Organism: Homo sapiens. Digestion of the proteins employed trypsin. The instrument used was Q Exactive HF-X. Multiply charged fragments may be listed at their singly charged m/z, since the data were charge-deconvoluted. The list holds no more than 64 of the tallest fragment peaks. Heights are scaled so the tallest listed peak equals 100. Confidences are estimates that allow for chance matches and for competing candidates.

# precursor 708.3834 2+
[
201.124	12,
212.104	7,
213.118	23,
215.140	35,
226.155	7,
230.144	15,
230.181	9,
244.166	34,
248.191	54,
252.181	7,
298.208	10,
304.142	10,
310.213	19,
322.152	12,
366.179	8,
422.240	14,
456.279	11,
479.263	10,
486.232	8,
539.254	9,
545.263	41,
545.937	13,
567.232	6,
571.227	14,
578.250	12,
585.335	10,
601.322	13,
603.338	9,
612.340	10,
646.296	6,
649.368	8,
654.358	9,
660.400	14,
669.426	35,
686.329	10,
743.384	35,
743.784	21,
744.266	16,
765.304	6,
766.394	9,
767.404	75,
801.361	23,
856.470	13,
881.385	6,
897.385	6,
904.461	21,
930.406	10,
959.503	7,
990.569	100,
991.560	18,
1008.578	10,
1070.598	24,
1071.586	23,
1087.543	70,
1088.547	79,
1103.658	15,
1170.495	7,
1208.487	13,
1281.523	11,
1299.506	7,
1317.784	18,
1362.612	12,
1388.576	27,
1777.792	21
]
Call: ITLPSHPALGT(ph)PK(+4)
Conf.: almost certain
Precursor mass error: -0.1 ppm; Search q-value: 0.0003; Taxon: Homo sapiens; Stretches of unproven order: I1-T2, P4-S5, P7-L9, G10-T11, P12-K13
Ion assignments: 990.569 = y10-98; 1088.547 = y10; 767.404 = y7; 248.191 = y2; 669.426 = y7-98; 215.140 = b2; 1070.598 = b11-98; 1071.586 = b11-98+i; 904.461 = y8; 310.213 = b3-18; 991.560 = y10-98+i; 1103.658 = y11-98; 601.322 = y11^2; 322.152 = int. PSH; 304.142 = int. PSH-18; 230.181 = y2-18; 649.368 = b6; 486.232 = y4